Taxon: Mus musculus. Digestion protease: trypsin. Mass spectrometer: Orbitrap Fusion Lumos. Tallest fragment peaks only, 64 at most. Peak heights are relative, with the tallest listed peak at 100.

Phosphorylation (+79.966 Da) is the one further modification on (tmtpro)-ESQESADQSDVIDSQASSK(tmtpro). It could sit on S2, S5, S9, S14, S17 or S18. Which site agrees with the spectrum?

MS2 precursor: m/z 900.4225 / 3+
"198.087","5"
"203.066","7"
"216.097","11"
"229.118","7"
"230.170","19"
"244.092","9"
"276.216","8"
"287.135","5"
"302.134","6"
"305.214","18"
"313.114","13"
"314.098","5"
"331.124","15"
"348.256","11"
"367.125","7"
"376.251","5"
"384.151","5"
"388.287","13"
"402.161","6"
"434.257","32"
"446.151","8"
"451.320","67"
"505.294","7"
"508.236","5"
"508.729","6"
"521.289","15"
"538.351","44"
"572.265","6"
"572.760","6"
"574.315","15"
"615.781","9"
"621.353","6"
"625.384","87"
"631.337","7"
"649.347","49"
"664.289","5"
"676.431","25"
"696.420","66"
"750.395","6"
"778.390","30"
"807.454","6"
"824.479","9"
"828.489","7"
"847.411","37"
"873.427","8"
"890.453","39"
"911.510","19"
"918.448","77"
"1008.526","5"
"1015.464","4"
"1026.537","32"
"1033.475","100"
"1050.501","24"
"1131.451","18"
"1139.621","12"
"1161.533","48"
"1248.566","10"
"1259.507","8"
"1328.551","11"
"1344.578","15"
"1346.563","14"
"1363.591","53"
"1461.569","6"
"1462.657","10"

Judged by b2 at 521.289, b3 at 649.347 and b4 at 778.390, the fit is to S5 and not to S2. The assignment to S5 agrees with b7 at 1131.451 and b8 at 1259.507, while the assignment to S9 does not. The observation of y6 at 911.510, y7 at 1026.537 and b7 at 1131.451 is consistent with S5 and inconsistent with S14. Site assignment: S5 ((tmtpro)-ESQES(ph)ADQSDVIDSQASSK(tmtpro)).

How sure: confident, 99%
Annotation: 1033.475 (b7-98); 625.384 (y3); 918.448 (b6-98); 451.320 (y1); 696.420 (y4); 1363.591 (b10-98); 649.347 (b3); 1161.533 (b8-98); 538.351 (y2); 847.411 (b5-98); 1026.537 (y7); 434.257 (b1); 778.390 (b4); 911.510 (y6); 1131.451 (b7); 305.214 (cleaved tag); 331.124 (int DQS); 521.289 (b2); 313.114 (int DQS-18); 1139.621 (y8); 216.097 (int SQ); 1462.657 (b11-98); 1248.566 (b9-98); 244.092 (int DQ); 824.479 (y5); 446.151 (int DQSD); 1259.507 (b8); 229.118 (int ID); 203.066 (int SD); 631.337 (b3-18); 621.353 (a3); 1461.569 (b10); 402.161 (int ADQS); 302.134 (int SDV); 807.454 (y5-17); 750.395 (a4); 198.087 (int SQ-18); 1008.526 (y7-18); 287.135 (int SQA)